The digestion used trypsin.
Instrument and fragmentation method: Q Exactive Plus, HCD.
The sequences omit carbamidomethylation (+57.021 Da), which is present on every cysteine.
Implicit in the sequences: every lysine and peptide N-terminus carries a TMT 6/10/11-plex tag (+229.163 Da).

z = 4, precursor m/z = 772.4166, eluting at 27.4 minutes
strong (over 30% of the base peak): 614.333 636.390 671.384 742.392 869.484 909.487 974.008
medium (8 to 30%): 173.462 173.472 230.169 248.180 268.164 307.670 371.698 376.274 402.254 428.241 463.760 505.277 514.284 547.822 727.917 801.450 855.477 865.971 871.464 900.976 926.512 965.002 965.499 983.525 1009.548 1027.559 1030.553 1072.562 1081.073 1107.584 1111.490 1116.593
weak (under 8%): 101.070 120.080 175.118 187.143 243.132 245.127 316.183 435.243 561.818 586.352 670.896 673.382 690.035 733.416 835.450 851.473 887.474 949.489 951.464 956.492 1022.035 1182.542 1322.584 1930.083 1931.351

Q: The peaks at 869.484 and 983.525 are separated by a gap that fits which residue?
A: The observed gap, 114.041, agrees with the residue mass of asparagine (N), 114.043.

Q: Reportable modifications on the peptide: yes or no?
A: None to report.

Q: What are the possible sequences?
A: ATPDQLATLESEFNKNPTPTAQVR - confident, 99%

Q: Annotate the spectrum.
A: 101.070 immonium Q, 120.080 immonium F, 175.118 y1, 230.169 cleaved tag, 243.132 internal LE, 402.254 b2, 435.243 y8²⁺, 586.352 internal NKN, 614.333 b4, 670.896 y10²⁺, 671.384 y6, 727.917 y11²⁺, 733.416 internal FNKN, 742.392 b5, 801.450 y12²⁺, 851.473 y8-H2O, 855.477 b6, 865.971 y13²⁺, 869.484 y8, 900.976 y14-NH3²⁺, 909.487 y14²⁺, 926.512 b7, 965.002 y15-H2O²⁺, 965.499 y15-H2O²⁺ M+1, 974.008 y15²⁺, 983.525 y9, 1009.548 b8-H2O, 1022.035 y16-NH3²⁺, 1027.559 b8, 1030.553 y16²⁺, 1072.562 y17-NH3²⁺, 1081.073 y17²⁺, 1107.584 y18-H2O²⁺, 1116.593 y18²⁺

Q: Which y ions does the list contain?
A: y1, y6, y8, y9, y10, y11, y12, y13, y14, y15, y16, y17 and y18.

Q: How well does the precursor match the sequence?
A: A theoretical m/z of 772.4185 puts the error at -2.5 ppm.

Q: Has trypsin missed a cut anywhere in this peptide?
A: 1 missed, following K15.

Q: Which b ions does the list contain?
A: b2, b4, b5, b6, b7 and b8.